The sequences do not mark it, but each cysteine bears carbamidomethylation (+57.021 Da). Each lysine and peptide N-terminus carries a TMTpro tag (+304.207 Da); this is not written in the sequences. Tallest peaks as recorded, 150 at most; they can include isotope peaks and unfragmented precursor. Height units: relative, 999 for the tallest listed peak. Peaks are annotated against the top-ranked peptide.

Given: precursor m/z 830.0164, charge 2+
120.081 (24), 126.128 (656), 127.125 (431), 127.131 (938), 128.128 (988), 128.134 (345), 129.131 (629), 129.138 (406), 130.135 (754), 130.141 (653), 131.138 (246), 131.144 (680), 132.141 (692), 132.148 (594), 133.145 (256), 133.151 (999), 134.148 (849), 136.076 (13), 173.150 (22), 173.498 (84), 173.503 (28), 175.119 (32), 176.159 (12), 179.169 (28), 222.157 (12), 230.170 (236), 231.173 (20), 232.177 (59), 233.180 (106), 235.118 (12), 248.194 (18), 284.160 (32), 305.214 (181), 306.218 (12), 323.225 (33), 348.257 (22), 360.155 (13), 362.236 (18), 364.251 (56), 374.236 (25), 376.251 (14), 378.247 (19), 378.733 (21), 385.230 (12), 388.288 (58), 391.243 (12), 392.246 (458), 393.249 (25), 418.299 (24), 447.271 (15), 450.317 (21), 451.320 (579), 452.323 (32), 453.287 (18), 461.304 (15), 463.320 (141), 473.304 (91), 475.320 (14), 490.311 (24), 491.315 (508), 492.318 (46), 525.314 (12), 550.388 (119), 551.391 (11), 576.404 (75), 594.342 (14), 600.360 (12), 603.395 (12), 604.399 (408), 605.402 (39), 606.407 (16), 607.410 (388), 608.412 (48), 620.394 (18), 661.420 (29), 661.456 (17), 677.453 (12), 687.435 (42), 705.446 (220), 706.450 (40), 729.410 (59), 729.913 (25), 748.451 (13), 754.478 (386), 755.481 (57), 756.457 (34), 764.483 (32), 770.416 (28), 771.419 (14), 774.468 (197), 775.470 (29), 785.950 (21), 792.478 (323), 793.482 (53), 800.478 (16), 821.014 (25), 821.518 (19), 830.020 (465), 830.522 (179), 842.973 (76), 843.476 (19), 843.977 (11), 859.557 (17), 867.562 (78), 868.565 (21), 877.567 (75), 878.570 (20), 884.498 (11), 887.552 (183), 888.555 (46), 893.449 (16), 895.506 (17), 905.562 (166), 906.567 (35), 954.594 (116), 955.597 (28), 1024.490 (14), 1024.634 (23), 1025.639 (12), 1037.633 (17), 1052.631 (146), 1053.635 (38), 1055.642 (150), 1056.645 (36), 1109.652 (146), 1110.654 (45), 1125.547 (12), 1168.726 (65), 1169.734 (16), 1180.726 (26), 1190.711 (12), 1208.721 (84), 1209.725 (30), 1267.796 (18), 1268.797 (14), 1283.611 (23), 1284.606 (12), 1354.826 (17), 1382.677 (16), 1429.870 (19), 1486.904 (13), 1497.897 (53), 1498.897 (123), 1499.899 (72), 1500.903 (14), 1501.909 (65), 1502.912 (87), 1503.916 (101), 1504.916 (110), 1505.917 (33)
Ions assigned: y1 = 451.320, y2 = 550.388, y3 = 607.410, y4 = 754.478, y5 = 867.562, y6 = 954.594, y7 = 1055.642, y8 = 1168.726, y9 = 1267.796, b1 = 392.246, b2 = 491.315, b3 = 604.399, b4 = 705.446, b5 = 792.478, b6 = 905.562, b7 = 1052.631, b8 = 1109.652, b9 = 1208.721, y7-H2O = 1037.633, b2-H2O = 473.304, b4-H2O = 687.435, b5-H2O = 774.468, b6-H2O = 887.552, b9-H2O = 1190.711, a1 = 364.251, a2 = 463.320, a3 = 576.404, a4 = 677.453, a5 = 764.483, a6 = 877.567, a7 = 1024.634, a9 = 1180.726, prec-H2O(2+) = 821.014, prec(2+) = 830.020, F immonium = 120.081, intact tag = 305.214, reporter ion = 126.128, reporter ion = 127.125, reporter ion = 127.131, reporter ion = 128.128, reporter ion = 128.134, reporter ion = 129.131, reporter ion = 129.138, reporter ion = 130.135, reporter ion = 130.141, reporter ion = 131.138, reporter ion = 131.144, reporter ion = 132.141, reporter ion = 132.148, reporter ion = 133.145, reporter ion = 133.151, reporter ion = 134.148, intact tag+i = 306.218, b1+i = 393.249, y1+i = 452.323, b2+i = 492.318, y2+i = 551.391, b3+i = 605.402, b3+2i = 606.407, y3+i = 608.412, b4+i = 706.450, y4+i = 755.481, b5-H2O+i = 775.470, b5+i = 793.482, prec-H2O(2+)+i = 821.518, prec(2+)+i = 830.522, y5+i = 868.565, a6+i = 878.570, b6-H2O+i = 888.555, b6+i = 906.567, y6+i = 955.597, a7+i = 1025.639, b7+i = 1053.635, y7+i = 1056.645, b8+i = 1110.654, y8+i = 1169.734, b9+i = 1209.725, y9+i = 1268.797
Ranking:
#1 SVITSIFGVK | 99%
Modifications: only the fixed ones; Intensity explained: 88%; Bond coverage: 9 of 9; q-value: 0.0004; Protein match: Isoleucine--tRNA ligase, cytoplasmic (Iars1, F1LS86); Species: Rattus norvegicus

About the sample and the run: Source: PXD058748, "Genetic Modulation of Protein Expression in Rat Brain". Sample organism: Rattus norvegicus. The sample: material: whole brain. Proteins were proteolysed with trypsin. Data were collected with HCD fragmentation on Orbitrap Fusion.